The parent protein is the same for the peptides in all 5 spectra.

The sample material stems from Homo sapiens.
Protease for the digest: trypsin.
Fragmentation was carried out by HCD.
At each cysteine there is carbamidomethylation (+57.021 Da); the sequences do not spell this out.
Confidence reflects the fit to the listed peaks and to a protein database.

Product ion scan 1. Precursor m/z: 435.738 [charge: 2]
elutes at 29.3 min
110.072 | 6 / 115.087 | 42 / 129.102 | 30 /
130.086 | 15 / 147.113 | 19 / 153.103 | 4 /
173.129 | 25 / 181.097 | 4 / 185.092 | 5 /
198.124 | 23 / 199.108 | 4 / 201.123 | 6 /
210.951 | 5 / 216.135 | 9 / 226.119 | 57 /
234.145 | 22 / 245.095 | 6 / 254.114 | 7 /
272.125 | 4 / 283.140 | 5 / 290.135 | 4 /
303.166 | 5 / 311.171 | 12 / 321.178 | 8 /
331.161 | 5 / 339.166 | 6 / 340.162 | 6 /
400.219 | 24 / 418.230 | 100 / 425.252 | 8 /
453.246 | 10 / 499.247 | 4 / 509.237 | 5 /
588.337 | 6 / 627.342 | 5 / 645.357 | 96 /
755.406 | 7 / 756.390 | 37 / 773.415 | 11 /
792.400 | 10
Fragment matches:
m/z 129.102: y1-18
m/z 130.086: y1-17
m/z 147.113: y1
m/z 185.092: PS internal
m/z 198.124: a2
m/z 216.135: y2-18
m/z 226.119: b2
m/z 234.145: y2
m/z 254.114: PSS-18 internal
m/z 272.125: PSS internal
m/z 283.140: b3
m/z 303.166: y3-18
m/z 321.178: y3
m/z 340.162: b4
m/z 400.219: y4-18
m/z 418.230: y4
m/z 425.252: a5
m/z 453.246: b5
m/z 588.337: y6
m/z 627.342: y7-18
m/z 645.357: y7
m/z 755.406: y8-18
m/z 756.390: y8-17
m/z 773.415: y8
Best hit: PQGGLPSSK
Certainty: very high

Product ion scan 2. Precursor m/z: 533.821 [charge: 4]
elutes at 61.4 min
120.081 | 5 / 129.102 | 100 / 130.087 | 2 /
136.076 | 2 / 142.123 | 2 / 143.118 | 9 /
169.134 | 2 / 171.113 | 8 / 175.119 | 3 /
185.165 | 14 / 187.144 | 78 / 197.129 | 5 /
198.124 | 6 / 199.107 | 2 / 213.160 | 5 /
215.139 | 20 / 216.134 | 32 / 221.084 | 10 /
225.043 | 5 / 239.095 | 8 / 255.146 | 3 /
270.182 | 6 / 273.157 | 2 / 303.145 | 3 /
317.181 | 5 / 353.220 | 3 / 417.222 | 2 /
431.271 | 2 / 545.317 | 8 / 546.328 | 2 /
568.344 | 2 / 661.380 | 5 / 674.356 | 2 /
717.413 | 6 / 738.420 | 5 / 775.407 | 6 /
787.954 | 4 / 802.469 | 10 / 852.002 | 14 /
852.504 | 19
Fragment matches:
m/z 129.102: y1-18
m/z 130.087: y1-17
m/z 136.076: Imm-Y
m/z 198.124: b2-18
m/z 199.107: b2-17
m/z 216.134: b2
m/z 270.182: IVG internal
m/z 273.157: y4^2
m/z 317.181: b3
m/z 431.271: y3
m/z 545.317: y4
m/z 568.344: y14^3
m/z 674.356: y5
m/z 717.413: y11^2
m/z 775.407: y6
m/z 802.469: y13^2
m/z 852.002: y14^2
m/z 852.504: y14^2 iso1
Best hit: SKTIVGLLYRLLTENQRK
Certainty: very high

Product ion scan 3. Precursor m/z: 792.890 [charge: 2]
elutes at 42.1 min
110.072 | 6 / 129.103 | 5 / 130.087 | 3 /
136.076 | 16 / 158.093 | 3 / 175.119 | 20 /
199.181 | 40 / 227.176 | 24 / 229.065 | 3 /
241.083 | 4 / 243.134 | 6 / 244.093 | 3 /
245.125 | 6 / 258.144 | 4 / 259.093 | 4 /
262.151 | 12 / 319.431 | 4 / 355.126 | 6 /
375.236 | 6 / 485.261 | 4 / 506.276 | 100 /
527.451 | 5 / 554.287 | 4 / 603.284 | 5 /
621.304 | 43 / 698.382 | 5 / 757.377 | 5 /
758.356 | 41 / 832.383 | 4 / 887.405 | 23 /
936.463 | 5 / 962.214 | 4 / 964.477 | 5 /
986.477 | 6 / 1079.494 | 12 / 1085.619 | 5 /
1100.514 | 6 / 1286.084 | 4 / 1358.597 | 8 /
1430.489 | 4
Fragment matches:
m/z 110.072: Imm-H
m/z 158.093: y1-17
m/z 175.119: y1
m/z 199.181: a2
m/z 227.176: b2
m/z 241.083: EE-18 internal
m/z 243.134: LE internal
m/z 244.093: EN internal
m/z 245.125: y2-17
m/z 259.093: EE internal
m/z 262.151: y2
m/z 375.236: y3
m/z 485.261: b4
m/z 506.276: y4
m/z 621.304: y5
m/z 758.356: y6
m/z 887.405: y7
m/z 964.477: b8
m/z 986.477: y8
m/z 1079.494: b9
m/z 1100.514: y9
m/z 1358.597: y11
Best hit: LLEENVEHN[Deamidated]MISR
Certainty: very high

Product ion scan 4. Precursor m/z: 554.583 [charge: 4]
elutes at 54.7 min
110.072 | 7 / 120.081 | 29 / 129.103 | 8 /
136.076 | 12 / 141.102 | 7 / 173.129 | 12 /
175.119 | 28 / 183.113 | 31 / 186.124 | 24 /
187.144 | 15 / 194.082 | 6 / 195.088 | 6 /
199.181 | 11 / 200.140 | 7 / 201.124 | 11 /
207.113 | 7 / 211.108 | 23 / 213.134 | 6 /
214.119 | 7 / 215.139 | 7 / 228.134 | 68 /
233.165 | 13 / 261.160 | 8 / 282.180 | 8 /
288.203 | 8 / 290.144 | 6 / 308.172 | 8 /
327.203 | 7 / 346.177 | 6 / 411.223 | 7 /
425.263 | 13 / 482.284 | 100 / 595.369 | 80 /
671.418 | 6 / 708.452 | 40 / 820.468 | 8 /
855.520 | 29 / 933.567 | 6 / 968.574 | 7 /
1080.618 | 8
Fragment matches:
m/z 110.072: Imm-H
m/z 120.081: Imm-F
m/z 136.076: Imm-Y
m/z 173.129: VT-28 internal
m/z 175.119: y1
m/z 183.113: VT-18 internal
m/z 186.124: NV-28 internal
m/z 187.144: TI-28 internal
m/z 195.088: GH internal
m/z 200.140: a2
m/z 201.124: VT internal
m/z 211.108: b2-17
m/z 213.134: y3^2
m/z 214.119: NV internal
m/z 215.139: TI internal
m/z 228.134: b2
m/z 233.165: LF-28 internal
m/z 261.160: LF internal
m/z 288.203: y2
m/z 308.172: LGH internal
m/z 327.203: b3
m/z 411.223: b4-17
m/z 425.263: y3
m/z 482.284: y4
m/z 595.369: y5
m/z 708.452: y6
m/z 855.520: y7
Best hit: LNVTITRAKYSLFILGHLR
Certainty: very high

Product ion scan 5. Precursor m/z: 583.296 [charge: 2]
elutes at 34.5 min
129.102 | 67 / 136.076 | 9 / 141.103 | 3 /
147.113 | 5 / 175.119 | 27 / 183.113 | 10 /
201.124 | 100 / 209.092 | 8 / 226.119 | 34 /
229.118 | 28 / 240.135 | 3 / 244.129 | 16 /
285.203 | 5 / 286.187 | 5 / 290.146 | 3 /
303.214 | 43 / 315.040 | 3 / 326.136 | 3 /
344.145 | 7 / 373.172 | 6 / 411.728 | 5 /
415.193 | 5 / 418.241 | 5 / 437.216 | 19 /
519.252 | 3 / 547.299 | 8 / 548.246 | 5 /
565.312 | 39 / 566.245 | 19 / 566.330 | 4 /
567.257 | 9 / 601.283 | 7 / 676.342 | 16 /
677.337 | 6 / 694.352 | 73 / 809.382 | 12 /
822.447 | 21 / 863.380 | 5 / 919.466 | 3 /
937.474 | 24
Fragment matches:
m/z 129.102: y1-18
m/z 147.113: y1
m/z 201.124: a2
m/z 229.118: b2
m/z 244.129: DK internal
m/z 285.203: y2-18
m/z 286.187: y2-17
m/z 303.214: y2
m/z 326.136: b3-18
m/z 344.145: b3
m/z 373.172: DKE internal
m/z 411.728: y6^2
m/z 418.241: y3
m/z 547.299: y4-18
m/z 548.246: EFDR internal
m/z 565.312: y4
m/z 601.283: b5
m/z 676.342: y5-18
m/z 694.352: y5
m/z 822.447: y6
m/z 863.380: b7
m/z 919.466: y7-18
m/z 937.474: y7
Best hit: DLDKEFDRK
Certainty: very high

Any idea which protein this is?
Probable helicase senataxin (SETX, Q7Z333).